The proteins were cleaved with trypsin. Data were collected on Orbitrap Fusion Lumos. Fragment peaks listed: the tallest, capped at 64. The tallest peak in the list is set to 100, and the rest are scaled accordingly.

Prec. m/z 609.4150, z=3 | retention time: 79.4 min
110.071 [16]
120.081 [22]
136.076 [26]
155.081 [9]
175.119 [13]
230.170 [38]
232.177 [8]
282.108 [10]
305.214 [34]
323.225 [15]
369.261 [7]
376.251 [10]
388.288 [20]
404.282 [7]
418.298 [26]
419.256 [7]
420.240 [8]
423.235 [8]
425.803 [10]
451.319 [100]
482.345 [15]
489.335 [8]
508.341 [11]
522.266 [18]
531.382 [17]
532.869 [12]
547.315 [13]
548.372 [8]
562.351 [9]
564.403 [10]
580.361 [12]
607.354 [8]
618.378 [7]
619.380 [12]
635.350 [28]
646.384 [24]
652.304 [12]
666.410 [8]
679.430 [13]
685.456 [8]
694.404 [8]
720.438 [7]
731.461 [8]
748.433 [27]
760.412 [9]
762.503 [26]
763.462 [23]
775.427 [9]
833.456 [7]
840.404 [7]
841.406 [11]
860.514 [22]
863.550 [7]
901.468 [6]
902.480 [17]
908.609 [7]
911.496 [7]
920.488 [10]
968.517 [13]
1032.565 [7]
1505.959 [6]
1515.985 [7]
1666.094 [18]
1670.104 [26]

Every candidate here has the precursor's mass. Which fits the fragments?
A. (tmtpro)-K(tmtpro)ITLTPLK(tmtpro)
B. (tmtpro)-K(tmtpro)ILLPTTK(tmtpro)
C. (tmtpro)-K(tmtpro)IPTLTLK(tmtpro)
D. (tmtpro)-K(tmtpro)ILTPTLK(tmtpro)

(tmtpro)-K(tmtpro)ILTPTLK(tmtpro), option D. How many b and y ions match? 6 for A, 5 for B, 4 for C and 8 for D.

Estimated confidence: high
Fragment ions: [(451.319, "y1"), (564.403, "y2"), (762.503, "y4"), (863.550, "y5"), (369.261, "b1²⁺"), (425.803, "b2²⁺"), (482.345, "b3²⁺"), (532.869, "b4²⁺"), (305.214, "whole tag")]
Likely co-fragmented peptide: (tmtpro)-GC(cam)LLYGPPGTGK(tmtpro), 3+, precursor 610.01. Ions: y2 508.341, b2 522.266, b3 635.350, y4 666.410, b4 748.433, y5 763.462, y6 860.514, b5 911.496, b6 968.517